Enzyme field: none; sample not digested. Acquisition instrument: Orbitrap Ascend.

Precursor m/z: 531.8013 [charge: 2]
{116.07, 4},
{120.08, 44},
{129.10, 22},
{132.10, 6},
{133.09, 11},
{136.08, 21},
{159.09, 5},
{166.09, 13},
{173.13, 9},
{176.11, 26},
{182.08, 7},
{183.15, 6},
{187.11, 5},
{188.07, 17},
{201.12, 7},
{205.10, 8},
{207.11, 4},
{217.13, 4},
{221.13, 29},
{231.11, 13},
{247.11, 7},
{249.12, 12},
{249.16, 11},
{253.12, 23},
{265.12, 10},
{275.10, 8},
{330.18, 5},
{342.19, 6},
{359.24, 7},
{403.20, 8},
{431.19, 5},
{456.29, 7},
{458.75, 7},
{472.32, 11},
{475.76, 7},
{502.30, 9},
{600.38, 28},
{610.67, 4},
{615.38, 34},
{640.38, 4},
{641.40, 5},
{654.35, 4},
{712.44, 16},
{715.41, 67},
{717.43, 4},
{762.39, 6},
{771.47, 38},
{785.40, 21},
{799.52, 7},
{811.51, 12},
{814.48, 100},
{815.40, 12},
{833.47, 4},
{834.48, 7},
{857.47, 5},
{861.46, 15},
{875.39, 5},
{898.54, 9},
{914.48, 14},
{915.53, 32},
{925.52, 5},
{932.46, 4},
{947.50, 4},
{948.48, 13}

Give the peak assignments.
{"814.48": "y7", "715.41": "y6", "120.08": "immonium F", "915.53": "y8", "221.13": "a2", "600.38": "y5", "914.48": "b8-NH3", "231.11": "b2-H2O", "249.12": "b2", "472.32": "y4", "173.13": "TV-CO internal", "359.24": "y3", "201.12": "TV internal", "132.10": "y1", "330.18": "b3-H2O"}

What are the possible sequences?
FTVDQIRAI [0.99]

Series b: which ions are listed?
b2.

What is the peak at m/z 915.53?
The peak at m/z 915.53 is y8: the last 8 residues (TVDQIRAI), charge 1+.

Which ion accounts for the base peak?
You are looking at y7 at m/z 814.48, which corresponds to the last 7 residues (VDQIRAI), charge 1+.

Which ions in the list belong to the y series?
y1, y3, y4, y5, y6, y7 and y8.